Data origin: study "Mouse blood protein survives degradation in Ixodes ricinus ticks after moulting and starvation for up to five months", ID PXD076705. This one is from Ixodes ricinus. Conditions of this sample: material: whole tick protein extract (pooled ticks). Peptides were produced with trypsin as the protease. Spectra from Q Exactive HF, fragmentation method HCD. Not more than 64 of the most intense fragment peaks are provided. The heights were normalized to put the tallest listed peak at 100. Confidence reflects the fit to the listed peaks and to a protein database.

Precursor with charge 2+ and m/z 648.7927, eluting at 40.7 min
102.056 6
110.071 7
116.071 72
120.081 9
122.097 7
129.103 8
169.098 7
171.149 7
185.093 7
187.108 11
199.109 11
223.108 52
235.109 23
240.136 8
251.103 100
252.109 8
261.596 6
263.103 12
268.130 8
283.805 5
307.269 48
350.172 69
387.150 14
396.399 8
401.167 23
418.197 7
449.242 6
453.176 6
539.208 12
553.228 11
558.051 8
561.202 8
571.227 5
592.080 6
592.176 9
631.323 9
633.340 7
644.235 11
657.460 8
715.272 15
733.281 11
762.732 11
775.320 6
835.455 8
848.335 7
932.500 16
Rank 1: SYVVPTSDC[+57.0215]TAP
Estimated confidence: 90%
Could also be: -
Elemental formula: C55H85N13O21S | Backbone bonds with an ion: 5 of 11 | Order taken from the database: S1-Y2, P5-T10
Identified fragments: 116.071 y1; 169.098 y2-H2O; 187.108 y2; 199.109 int(PT); 223.108 a2; 251.103 b2; 350.172 b3; 401.167 int(PTSD); 449.242 b4; 561.202 int(PTSDC[+57.0215]); 733.281 y7-H2O